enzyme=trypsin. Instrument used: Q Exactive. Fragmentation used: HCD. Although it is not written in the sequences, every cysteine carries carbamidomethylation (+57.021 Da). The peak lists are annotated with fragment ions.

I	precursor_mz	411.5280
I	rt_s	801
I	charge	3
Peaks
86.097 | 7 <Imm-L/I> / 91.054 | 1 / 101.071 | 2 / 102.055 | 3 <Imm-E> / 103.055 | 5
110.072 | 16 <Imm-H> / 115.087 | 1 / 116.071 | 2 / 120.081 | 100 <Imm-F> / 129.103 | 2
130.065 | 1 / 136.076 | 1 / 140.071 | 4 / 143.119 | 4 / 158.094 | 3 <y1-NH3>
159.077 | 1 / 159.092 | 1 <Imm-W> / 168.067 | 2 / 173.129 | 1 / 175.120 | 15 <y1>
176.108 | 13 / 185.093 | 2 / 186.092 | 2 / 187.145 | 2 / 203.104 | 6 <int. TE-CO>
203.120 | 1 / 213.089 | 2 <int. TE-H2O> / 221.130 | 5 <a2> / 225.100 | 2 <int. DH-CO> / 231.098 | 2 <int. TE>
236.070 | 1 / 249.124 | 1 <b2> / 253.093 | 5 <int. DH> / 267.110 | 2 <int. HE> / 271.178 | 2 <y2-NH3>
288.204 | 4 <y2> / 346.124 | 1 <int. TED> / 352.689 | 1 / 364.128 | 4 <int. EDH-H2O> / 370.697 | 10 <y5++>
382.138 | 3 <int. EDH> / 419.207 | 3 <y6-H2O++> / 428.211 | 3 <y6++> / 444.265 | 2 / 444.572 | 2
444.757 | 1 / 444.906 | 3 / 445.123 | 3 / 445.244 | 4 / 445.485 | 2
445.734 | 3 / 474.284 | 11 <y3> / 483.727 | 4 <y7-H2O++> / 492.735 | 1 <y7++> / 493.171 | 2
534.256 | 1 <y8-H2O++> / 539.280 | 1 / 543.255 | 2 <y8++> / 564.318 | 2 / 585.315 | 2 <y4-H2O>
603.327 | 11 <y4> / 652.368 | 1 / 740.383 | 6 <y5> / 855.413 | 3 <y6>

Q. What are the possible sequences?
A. FTEDHEWLR (confident)

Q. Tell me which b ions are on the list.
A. b2.

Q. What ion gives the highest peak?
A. m/z 120.081 is labelled Imm-F, which refers to the immonium ion of phenylalanine.